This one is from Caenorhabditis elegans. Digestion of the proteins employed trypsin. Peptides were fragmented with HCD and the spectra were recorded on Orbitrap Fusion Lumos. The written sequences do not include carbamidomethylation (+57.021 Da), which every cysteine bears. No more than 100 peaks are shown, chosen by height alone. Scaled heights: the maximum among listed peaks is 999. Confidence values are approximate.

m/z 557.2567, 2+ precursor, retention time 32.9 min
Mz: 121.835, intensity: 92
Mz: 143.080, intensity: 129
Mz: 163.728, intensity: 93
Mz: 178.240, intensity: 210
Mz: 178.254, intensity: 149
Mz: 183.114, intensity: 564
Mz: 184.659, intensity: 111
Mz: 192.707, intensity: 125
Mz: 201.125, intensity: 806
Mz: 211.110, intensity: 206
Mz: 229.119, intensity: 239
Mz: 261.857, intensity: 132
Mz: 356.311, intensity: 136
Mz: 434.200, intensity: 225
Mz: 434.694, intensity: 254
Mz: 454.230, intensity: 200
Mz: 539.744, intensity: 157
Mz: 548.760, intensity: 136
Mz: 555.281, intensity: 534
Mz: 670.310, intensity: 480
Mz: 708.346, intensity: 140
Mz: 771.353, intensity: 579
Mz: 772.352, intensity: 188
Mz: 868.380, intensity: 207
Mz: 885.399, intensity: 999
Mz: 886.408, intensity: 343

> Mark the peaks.
454.230  y(4)
555.281  y(5)
670.310  y(6)
771.353  y(7)
885.399  y(8)
229.119  b(2)
868.380  y(8)-17
434.200  y(8)-18(2+)
434.694  y(8)-17(2+)
211.110  b(2)-18
201.125  a(2)
772.352  y(7)+i
886.408  y(8)+i

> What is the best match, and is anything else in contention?
EVNTDTGSYK, probability 99%

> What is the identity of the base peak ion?
m/z 885.399 is assigned as y(8), that is, the last 8 residues (NTDTGSYK), charge 1+.